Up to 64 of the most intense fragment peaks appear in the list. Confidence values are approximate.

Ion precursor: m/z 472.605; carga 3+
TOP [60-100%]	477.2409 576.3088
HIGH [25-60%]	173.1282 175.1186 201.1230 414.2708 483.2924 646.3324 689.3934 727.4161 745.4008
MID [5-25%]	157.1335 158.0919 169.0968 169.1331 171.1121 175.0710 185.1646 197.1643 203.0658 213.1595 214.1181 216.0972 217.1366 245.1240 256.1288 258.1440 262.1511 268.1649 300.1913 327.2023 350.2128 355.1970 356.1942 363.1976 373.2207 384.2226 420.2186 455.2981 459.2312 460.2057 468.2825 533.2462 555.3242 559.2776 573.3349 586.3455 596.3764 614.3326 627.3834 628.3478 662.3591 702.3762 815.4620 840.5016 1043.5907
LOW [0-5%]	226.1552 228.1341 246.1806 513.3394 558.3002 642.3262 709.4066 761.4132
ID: LMKPTGVIVNTSR - almost certain, 99%
Elemental formula: C61H110N18O18S | Monoisotopic mass: 1414.7966 Da | Bond coverage: 9 of 12 | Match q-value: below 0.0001 | Species: Ruegeria pomeroyi | Observed mass: 1414.793 Da
Peak annotations: 158.09 (y1-17); 175.12 (y1); 185.16 (internal-VI-28); 213.16 (internal-VI); 214.12 (internal-VN); 216.10 (internal-NT); 217.14 (a2); 226.16 (internal-KP); 245.12 (y2-17); 256.13 (internal-PTG); 258.14 (internal-TGV); 262.15 (y2); 327.20 (internal-KPT); 355.20 (internal-PTGV); 363.20 (y3); 384.22 (internal-KPTG); 459.23 (y4-18); 468.28 (internal-PTGVI); 477.24 (y4); 558.30 (y5-18); 559.28 (y5-17); 576.31 (y5); 586.35 (y11^2+); 628.35 (b6); 689.39 (y6); 709.41 (b7-18); 727.42 (b7); 840.50 (b8); 1043.59 (y10)
Probably co-isolated: SLVLC[Carbamidomethyl]PTR, charge 2, m/z 473.26; its peaks: 201.12 (b2); 300.19 (b3); 373.22 (y3); 533.25 (y4); 646.33 (y5); 745.40 (y6)

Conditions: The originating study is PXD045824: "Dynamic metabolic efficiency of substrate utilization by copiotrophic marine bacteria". Species in the dataset: Alteromonas macleodii and Ruegeria pomeroyi DSS-3. Sample details: strain: DSS-3; material: cells; medium: acetate. Proteolytic enzyme: trypsin. Mass spectrometer: Orbitrap Fusion.